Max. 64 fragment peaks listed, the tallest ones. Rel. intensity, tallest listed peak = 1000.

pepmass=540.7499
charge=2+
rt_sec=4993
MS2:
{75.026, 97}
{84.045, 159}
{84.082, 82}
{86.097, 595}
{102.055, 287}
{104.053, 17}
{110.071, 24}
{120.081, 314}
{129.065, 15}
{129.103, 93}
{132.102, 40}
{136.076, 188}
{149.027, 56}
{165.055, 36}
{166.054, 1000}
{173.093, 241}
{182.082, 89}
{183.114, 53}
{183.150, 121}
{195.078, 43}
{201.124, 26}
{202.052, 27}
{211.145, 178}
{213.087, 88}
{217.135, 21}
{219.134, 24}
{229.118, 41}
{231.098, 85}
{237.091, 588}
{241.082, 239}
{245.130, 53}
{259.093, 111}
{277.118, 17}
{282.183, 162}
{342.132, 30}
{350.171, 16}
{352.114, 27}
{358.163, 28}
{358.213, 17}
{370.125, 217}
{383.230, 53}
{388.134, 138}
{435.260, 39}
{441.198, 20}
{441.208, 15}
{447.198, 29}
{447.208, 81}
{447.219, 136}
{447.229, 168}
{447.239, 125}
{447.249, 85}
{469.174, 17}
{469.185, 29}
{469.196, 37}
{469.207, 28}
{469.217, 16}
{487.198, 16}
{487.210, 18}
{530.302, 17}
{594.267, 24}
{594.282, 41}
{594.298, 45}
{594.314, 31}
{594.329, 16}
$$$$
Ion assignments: y1 +M(ox) 166.054, y2 +A 237.091, y3 +L 350.171, y4 +P 447.229, y5 +F 594.298, b2 +EE 259.093, b3 +E 388.134, b4 +V 487.198, y2-CH4SO 173.093, y4-CH4SO 383.230, b2-H2O 241.082, b3-H2O 370.125, b4-H2O 469.196, a1 102.055, a2 231.098, internal PL-CO 183.150, internal EV-CO 201.124, internal PL 211.145, internal FP-CO 217.135, internal EV 229.118, internal FP 245.130, internal PLA 282.183, internal EEV 358.163, internal FPL 358.213, immonium E-H2O 84.045, immonium L/I 86.097, immonium M 104.053, immonium F 120.081
Peptide candidates:
1. EEEVFPLAM(ox) (confidence 99%)
Modified residues: oxidation on M9 | Formula: C48H73N9O17S | Error: +0.7 ppm | Bond coverage: 7 of 8 | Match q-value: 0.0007

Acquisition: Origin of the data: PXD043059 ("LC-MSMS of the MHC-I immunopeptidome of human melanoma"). The sample was obtained from Homo sapiens. Conditions of this sample: extract: MHC class I immunoprecipitated peptides. Proteolytic digestion was not part of the sample preparation. The data come from orbitrap.